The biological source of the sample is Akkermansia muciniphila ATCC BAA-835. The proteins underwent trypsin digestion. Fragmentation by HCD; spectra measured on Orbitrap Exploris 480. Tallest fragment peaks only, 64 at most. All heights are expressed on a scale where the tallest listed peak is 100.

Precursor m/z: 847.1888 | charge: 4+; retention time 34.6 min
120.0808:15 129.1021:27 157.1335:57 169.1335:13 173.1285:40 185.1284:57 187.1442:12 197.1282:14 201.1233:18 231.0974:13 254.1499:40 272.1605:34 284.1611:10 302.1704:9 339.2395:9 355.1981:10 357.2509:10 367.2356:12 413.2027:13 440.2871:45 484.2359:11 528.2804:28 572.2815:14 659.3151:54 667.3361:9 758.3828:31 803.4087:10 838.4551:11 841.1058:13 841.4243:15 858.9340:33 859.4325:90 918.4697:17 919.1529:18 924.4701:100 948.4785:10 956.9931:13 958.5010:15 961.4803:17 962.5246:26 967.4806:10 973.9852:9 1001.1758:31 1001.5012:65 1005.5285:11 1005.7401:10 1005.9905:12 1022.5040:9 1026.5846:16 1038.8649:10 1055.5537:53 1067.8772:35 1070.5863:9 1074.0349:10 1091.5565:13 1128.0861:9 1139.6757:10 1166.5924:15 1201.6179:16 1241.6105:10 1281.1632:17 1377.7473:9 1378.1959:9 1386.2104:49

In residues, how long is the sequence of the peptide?
Number of residues: 31.

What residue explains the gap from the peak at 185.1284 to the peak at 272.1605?
The difference is 87.0321, which corresponds to serine (S), residue mass 87.0320.

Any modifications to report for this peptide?
No, none.

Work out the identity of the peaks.
y4+ = 572.28, y5+ +S = 659.32, y6+ +V = 758.38, y7+ +T = 859.43, y8+ +V = 958.50, y9+ +P = 1055.55, y9++ = 528.28, y11+ +GE = 1241.61, y17++ = 962.52, y19++ +TD = 1070.59, y20++ +D = 1128.09, y21++ +F = 1201.62, y25++ = 1386.21, y26+++ +E = 967.48, y27+++ +T = 1001.18, y28+++ +I = 1038.86, y29+++ +S = 1067.88, y30+++ +A = 1091.56, b2+ +IA = 185.13, b3+ +S = 272.16, b17++ = 924.47, y7-H2O+ = 841.42, y10-H2O+ = 1166.59, b3-H2O+ = 254.15, b4-H2O+ = 367.24, a2+ = 157.13, internal PV-CO = 169.13, internal SI-CO = 173.13, internal PV = 197.13, internal SI = 201.12, internal TE = 231.10, internal SIT-H2O = 284.16, internal SIT = 302.17, imm. F = 120.08

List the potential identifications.
IASITEPNGTFDTDKRTLLAGEPVTVSFSYR (prob. 99%)